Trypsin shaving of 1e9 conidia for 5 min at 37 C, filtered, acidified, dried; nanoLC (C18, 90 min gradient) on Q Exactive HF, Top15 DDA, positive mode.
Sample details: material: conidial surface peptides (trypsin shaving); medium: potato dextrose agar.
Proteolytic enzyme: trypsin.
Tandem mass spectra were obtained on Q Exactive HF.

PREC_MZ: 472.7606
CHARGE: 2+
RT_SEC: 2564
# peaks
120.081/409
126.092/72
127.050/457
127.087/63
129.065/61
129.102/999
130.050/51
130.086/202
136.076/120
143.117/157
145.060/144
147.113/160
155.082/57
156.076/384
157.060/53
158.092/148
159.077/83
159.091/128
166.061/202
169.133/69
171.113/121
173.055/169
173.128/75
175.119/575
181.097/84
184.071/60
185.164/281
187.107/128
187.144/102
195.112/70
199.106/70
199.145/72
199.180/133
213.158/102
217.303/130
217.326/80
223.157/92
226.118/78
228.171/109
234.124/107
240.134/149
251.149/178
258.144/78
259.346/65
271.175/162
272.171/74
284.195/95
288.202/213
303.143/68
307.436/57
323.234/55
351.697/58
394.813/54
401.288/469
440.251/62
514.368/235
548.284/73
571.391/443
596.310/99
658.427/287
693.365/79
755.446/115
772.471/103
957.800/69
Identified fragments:
  145.060 a2
  158.092 y1-17
  173.055 b2
  175.119 y1
  240.134 internal SGL-18
  258.144 internal SGL
  271.175 y2-17
  284.195 internal GLL
  288.202 y2
  401.288 y3
  514.368 y4
  571.391 y5
  658.427 y6
  755.446 y7-17
  772.471 y7
Proposed peptide: GDNSGLLLR
Posterior probability: 0.99
Theoretical neutral mass: 943.5087 Da; Precursor mass error: -2.2 ppm; Intensity explained: 34%; Backbone bonds with an ion: 7 of 8; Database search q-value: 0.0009; Peptide ends: one end was not made by the enzyme; Stretches of unproven order: G1-D2